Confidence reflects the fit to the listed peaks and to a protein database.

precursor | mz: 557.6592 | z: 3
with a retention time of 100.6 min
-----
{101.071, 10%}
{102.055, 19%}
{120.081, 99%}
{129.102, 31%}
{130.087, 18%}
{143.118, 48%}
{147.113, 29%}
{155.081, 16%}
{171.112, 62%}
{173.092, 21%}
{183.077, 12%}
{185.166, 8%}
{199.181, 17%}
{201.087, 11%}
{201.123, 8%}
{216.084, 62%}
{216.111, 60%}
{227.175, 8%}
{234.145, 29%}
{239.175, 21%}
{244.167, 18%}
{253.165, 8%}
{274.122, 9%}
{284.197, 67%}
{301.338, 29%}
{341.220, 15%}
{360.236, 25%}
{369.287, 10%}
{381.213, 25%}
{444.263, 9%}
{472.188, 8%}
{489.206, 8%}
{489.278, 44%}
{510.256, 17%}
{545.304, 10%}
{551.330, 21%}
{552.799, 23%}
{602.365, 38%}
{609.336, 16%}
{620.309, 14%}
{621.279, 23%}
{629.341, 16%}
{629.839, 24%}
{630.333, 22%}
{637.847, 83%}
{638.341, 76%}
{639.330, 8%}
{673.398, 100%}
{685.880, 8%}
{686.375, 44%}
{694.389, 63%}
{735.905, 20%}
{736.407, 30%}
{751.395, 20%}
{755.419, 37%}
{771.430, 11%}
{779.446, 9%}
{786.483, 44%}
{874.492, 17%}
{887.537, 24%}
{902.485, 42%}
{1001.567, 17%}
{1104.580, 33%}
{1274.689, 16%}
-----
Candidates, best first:
1) LGILGLCNTLAIEGRK: 99%
Formula: C73H131N21O21S; Mass error: +0.5 ppm; Cleavages seen: 14 of 15; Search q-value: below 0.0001; Source protein: Peroxisomal multifunctional enzyme type 2 (Hsd17b4, P51660); Location: 169-184; Order not shown by the fragments: G14-R15
Annotation: 147.11 = y1; 360.24 = y3; 489.28 = y4; 602.37 = y5; 673.40 = y6; 786.48 = y7; 887.54 = y8; 1001.57 = y9; 1104.58 = y10; 552.80 = y10++; 609.34 = y11++; 1274.69 = y12; 637.85 = y12++; 694.39 = y13++; 779.45 = y15++; 171.11 = b2; 284.20 = b3; 129.10 = y1-H2O; 130.09 = y1-NH3; 629.34 = y12-NH3++; 685.88 = y13-NH3++; 143.12 = a2; 199.18 = int IL-CO; 227.18 = int IL; 274.12 = int GLC; 341.22 = int GILG; 102.06 = Imm-E; 629.84 = y12-NH3++ isotope

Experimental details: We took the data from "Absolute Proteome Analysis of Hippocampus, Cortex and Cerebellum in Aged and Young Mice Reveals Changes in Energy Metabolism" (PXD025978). The sample was taken from Mus musculus. Label-free total protein approach proteomics comparing young (1 month) and aged (22 month) mouse brains. Hippocampus, frontal cortex and cerebellum from five animals per age group were analysed to assess age-related changes in energy metabolism and neurotransmission proteins. Digestion was done with trypsin. Spectra were acquired by HCD fragmentation; the instrument was Q Exactive HF.